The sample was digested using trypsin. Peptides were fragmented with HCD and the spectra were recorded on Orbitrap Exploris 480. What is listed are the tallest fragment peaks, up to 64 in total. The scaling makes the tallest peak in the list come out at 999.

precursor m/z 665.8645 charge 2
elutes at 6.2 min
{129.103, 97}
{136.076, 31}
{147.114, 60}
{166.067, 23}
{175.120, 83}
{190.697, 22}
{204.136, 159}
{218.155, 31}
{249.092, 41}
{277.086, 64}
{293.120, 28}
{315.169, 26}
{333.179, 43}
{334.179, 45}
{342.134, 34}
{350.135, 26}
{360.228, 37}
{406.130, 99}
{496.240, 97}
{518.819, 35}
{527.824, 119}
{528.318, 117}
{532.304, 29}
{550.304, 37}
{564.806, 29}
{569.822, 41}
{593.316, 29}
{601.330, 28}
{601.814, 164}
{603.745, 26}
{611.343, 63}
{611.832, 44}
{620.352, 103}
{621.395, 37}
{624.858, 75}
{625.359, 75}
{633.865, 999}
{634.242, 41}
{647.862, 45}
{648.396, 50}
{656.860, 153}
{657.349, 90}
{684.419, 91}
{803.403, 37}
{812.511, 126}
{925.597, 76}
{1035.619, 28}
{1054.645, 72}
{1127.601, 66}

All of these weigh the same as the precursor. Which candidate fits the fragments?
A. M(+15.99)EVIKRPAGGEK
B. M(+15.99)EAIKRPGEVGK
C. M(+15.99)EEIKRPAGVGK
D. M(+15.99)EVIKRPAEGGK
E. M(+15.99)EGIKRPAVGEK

Option C.

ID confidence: 0.99
Ions assigned:
mz,ion
129.103,y1-H2O
147.114,y1
204.136,y2
249.092,a2
277.086,b2
342.134,b3-CH4SO
360.228,y4
406.130,b3
518.819,y10-H2O++
527.824,y10++
528.318,y6
633.865,parent-CH4SO++
656.860,parent-H2O++
657.349,parent-NH3++
684.419,y7
803.403,b6
812.511,y8
925.597,y9
1054.645,y10
1127.601,b10